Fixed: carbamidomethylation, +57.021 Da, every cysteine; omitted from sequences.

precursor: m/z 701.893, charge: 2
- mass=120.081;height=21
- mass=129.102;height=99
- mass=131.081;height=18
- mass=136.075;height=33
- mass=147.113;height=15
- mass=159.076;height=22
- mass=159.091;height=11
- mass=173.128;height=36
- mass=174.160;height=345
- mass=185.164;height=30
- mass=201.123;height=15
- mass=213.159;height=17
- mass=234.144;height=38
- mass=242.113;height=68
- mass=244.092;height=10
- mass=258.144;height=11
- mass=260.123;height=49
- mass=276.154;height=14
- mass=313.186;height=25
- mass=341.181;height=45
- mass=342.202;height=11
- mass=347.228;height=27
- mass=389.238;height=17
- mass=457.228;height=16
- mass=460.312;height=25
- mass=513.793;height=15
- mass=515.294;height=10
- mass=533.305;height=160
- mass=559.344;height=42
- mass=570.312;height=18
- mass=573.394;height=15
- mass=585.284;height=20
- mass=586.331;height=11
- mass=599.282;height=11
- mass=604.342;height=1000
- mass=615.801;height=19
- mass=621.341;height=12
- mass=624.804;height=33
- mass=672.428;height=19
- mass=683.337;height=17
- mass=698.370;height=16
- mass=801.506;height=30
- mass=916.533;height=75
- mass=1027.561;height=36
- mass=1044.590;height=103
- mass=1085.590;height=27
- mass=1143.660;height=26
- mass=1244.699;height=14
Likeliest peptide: SATVQDVEILISK
How sure: 0.99
Next best: -
Modifications: none | Formula: C61H107N15O22 | Calculated mass: 1401.7715 Da | Bonds covered: 10 of 12 | Neutral mass: 1401.771 Da | Order taken from the database: S1-A2, V7-E8
Peak labels: 129.102 is y1-H2O, 131.081 is a2, 147.113 is y1, 159.076 is b2, 234.144 is y2, 242.113 is b3-H2O, 260.123 is b3, 341.181 is b4-H2O, 342.202 is int. VEI, 347.228 is y3, 457.228 is int. DVEI, 460.312 is y4, 513.793 is y9-H2O²⁺, 573.394 is y5, 683.337 is b7-H2O, 801.506 is y7, 916.533 is y8, 1027.561 is y9-NH3, 1044.590 is y9, 1143.660 is y10, 1244.699 is y11

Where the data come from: The sample originates from Candida albicans. Conditions of this sample: strain: SC5314; material: biofilm-derived extracellular vesicles; medium: RPMI 1640 with HEPES; time: 48 h biofilm growth. The protease used was trypsin. Run on Q Exactive HF.